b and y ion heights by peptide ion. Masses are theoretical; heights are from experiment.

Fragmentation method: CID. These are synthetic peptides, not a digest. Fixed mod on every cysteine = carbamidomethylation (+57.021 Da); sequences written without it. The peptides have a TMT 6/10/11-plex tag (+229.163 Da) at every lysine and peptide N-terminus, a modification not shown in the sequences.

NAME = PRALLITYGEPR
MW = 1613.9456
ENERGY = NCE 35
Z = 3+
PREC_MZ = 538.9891
Mass | Intensity | ion
175.119 | 0.07 | y_1
242.166 | 0.01 | b_2^2
272.172 | 0.35 | y_2
334.226 | 0.02 | b_4^2
390.768 | 0.06 | b_5^2
447.310 | 0.10 | b_6^2
458.236 | 0.08 | y_4
474.761 | 0.04 | y_8^2
483.324 | 0.02 | b_2
497.834 | 0.09 | b_7^2
531.303 | 0.01 | y_9^2
579.366 | 0.10 | b_8^2
607.877 | 0.19 | b_9^2
621.299 | 0.07 | y_5
667.445 | 0.05 | b_4
672.398 | 1.00 | b_10^2
720.924 | 0.05 | b_11^2
722.347 | 0.11 | y_6
780.529 | 0.06 | b_5
835.431 | 0.02 | y_7
893.613 | 0.05 | b_6
994.661 | 0.03 | b_7

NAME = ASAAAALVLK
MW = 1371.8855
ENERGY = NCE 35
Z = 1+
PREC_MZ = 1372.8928
Mass | Intensity | ion
388.239 | 0.02 | b_2
459.276 | 0.09 | b_3
489.360 | 0.15 | y_2
530.314 | 0.22 | b_4
588.428 | 0.15 | y_3
601.351 | 0.38 | b_5
672.388 | 0.73 | b_6
701.512 | 0.11 | y_4
772.549 | 0.13 | y_5
785.472 | 0.93 | b_7
843.586 | 0.10 | y_6
884.540 | 1.00 | b_8
914.624 | 0.09 | y_7
985.661 | 0.05 | y_8
997.624 | 0.46 | b_9
1072.693 | 0.15 | y_9

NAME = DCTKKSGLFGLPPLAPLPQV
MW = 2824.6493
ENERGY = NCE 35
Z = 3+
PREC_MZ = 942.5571
Mass | Intensity | ion
343.198 | 0.13 | y_3
345.197 | 0.01 | b_1
553.334 | 0.07 | y_5
624.372 | 0.02 | y_6
789.468 | 0.02 | b_8^2
863.002 | 0.02 | b_9^2
891.513 | 0.04 | b_10^2
931.561 | 0.04 | y_9
948.055 | 0.15 | b_11^2
996.581 | 0.02 | b_12^2
1101.667 | 0.17 | y_11
1137.168 | 0.86 | b_15^2
1185.695 | 0.02 | b_16^2
1242.237 | 1.00 | b_17^2
1895.103 | 0.02 | b_11

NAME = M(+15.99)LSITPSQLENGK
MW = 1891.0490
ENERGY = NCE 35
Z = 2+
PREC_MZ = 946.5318
Mass | Intensity | ion
547.340 | 0.11 | y_3
690.406 | 0.11 | b_4
791.453 | 0.33 | b_5
1101.610 | 1.00 | y_8
1202.658 | 0.56 | y_9
1315.742 | 0.11 | y_10
1402.774 | 0.22 | y_11
1515.858 | 0.11 | y_12

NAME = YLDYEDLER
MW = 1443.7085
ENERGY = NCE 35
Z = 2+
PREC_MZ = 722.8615
Mass | Intensity | ion
304.162 | 0.01 | y_2
393.234 | 0.15 | b_1
417.246 | 0.58 | y_3
506.318 | 0.10 | b_2
532.273 | 0.19 | y_4
621.345 | 1.00 | b_3
661.315 | 0.02 | y_5
784.408 | 0.08 | b_4
824.378 | 0.87 | y_6
913.450 | 0.20 | b_5
939.405 | 0.11 | y_7
1028.477 | 0.80 | b_6
1052.490 | 0.15 | y_8
1141.562 | 0.09 | b_7
1270.604 | 0.19 | b_8